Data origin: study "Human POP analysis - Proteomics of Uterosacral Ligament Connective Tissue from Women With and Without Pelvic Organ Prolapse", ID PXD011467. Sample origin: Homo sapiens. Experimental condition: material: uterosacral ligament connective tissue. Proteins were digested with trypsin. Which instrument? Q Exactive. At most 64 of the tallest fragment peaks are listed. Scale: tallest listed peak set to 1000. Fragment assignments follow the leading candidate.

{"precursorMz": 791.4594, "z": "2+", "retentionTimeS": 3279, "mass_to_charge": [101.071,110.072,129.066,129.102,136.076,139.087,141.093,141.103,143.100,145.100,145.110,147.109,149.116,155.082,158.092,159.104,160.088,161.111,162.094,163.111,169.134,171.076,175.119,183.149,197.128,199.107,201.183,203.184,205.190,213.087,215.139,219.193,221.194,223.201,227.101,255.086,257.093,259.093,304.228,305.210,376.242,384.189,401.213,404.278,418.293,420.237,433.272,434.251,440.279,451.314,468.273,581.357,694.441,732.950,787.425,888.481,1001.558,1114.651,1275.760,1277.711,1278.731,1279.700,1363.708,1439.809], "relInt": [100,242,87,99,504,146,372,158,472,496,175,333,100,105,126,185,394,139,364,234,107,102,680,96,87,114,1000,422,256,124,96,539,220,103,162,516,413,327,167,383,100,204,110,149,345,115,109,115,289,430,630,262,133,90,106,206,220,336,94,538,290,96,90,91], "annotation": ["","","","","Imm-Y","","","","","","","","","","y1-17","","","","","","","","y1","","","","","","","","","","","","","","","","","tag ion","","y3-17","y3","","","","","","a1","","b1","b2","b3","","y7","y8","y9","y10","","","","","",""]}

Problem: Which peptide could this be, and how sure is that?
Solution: (+304.21)-YLITATLTPER, probability 99%

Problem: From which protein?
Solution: EMILIN-2 (EMILIN2, Q9BXX0), residues 952 to 962.

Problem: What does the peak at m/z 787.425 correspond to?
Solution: m/z 787.425, ion y7, the last 7 residues (ATLTPER), charge 1+.